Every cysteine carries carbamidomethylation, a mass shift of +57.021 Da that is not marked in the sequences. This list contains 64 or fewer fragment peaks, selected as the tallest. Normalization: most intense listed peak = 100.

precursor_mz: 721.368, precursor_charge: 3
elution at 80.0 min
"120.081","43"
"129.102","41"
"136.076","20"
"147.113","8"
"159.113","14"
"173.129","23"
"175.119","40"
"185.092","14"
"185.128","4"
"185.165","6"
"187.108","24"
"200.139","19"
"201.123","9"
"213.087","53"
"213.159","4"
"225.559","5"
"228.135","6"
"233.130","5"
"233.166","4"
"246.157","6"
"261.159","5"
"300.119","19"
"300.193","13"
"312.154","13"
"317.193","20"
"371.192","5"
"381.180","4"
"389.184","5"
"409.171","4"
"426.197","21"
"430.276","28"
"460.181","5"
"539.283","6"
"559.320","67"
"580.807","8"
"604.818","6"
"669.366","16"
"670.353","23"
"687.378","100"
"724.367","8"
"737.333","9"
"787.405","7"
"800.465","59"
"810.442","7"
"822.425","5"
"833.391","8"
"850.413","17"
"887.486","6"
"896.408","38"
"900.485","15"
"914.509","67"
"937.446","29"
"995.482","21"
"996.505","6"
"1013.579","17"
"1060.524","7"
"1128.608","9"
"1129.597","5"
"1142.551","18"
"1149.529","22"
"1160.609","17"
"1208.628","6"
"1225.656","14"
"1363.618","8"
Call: MKENSFLSPDVNLQELAAR
Est. probability: 98%
Alternative assignments: none
Modified residues: none
Theoretical neutral mass: 2161.0838 Da
Backbone bonds with an ion: 14 of 18
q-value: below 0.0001
Protein match: Vesicle-fusing ATPase (A0A3Q7FAZ1)
Position in protein: 363-381
Taxon: Solanum lycopersicum
Fragment matches:
y6: 687.378
y5: 559.320
y8: 914.509
y7: 800.465
internal-PD: 213.087
imm(F): 120.081
y1: 175.119
b8: 937.446
y4: 430.276
internal-LS-28: 173.129
y6-17: 670.353
b10: 1149.529
internal-PDVN: 426.197
y3: 317.193
internal-SPD: 300.119
internal-NL-28: 200.139
b7: 850.413
y9: 1013.579
y6-18: 669.366
y11: 1225.656
internal-SP: 185.092
internal-PDV: 312.154
internal-LS: 201.123
y10: 1128.608
b6: 737.333
b7-17: 833.391
internal-NL: 228.135
y2: 246.157
internal-PDVNL: 539.283
y11-17: 1208.628
y11-17(2+): 604.818
a7: 822.425
internal-LQE: 371.192
b3: 389.184
internal-FL: 261.159
internal-LA: 185.128
internal-FL-28: 233.166
Likely co-fragmented peptide: SVLFVGDLSYADR, 2+, precursor 721.37. Ions: b2 187.108, b3 300.193, y6 724.367, y8 896.408, y9 995.482, y10 1142.551

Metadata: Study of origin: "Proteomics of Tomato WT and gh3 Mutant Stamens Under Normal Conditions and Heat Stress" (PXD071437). In terms of species, the sample is from Solanum lycopersicum. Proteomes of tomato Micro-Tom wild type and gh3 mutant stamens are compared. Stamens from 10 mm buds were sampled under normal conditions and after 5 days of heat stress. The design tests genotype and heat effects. Conditions of this sample: strain: Micro-Tom; material: stamens from 10 mm floral buds. For digestion, trypsin was used. MS used: Q Exactive.